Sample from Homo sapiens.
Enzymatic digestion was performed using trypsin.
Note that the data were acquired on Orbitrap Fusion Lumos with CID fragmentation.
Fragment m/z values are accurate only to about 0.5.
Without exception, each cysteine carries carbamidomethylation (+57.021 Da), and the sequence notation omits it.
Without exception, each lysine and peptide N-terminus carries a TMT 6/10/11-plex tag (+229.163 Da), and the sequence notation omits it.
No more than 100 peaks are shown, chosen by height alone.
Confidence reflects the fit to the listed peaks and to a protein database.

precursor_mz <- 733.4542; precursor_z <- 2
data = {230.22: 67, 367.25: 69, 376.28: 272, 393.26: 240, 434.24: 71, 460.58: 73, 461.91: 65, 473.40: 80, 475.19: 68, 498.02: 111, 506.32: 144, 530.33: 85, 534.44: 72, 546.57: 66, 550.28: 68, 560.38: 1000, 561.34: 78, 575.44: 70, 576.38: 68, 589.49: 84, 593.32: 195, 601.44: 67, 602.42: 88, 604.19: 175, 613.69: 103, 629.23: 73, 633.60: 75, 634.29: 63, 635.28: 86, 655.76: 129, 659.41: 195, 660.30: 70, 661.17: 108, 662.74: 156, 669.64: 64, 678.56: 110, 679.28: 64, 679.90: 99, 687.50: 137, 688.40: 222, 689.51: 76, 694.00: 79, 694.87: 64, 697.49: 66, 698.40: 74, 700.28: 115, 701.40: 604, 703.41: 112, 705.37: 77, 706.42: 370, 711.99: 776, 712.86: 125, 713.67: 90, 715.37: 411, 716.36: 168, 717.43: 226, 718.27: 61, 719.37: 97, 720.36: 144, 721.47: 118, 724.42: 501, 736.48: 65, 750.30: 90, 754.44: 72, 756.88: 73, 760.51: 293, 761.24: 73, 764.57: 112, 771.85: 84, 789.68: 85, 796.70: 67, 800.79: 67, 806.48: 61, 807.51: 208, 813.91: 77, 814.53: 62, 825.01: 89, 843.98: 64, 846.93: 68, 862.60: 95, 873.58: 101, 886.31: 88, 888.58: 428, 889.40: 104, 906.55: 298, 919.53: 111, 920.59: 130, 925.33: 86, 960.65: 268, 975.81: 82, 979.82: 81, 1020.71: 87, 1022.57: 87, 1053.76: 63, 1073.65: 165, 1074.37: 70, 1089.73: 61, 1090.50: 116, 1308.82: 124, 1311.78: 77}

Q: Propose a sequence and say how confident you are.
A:
* YISITVPSK - almost certain

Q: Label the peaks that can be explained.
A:
- y1, 376.28
- b1, 393.26
- b2, 506.32
- y3, 560.38
- y3 13C, 561.34
- b3-18, 575.44
- b3, 593.32
- y4, 659.41
- y4 13C, 660.30
- b4-18, 688.40
- b4-18 13C, 689.51
- b4, 706.42
- precursor-18(2+), 724.42
- y5, 760.51
- b5, 807.51
- y6, 873.58
- b6-18, 888.58
- b6-18 13C, 889.40
- b6, 906.55
- y7, 960.65
- y8, 1073.65
- b8, 1090.50

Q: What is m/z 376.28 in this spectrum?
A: Peak m/z 376.28 -> y1: the last residue (K), charge 1+.

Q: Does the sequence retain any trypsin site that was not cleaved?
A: No, none.

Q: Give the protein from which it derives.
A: Adenosine 3'-phospho 5'-phosphosulfate transporter 2 (SLC35B3, Q9H1N7), residues 43 to 51.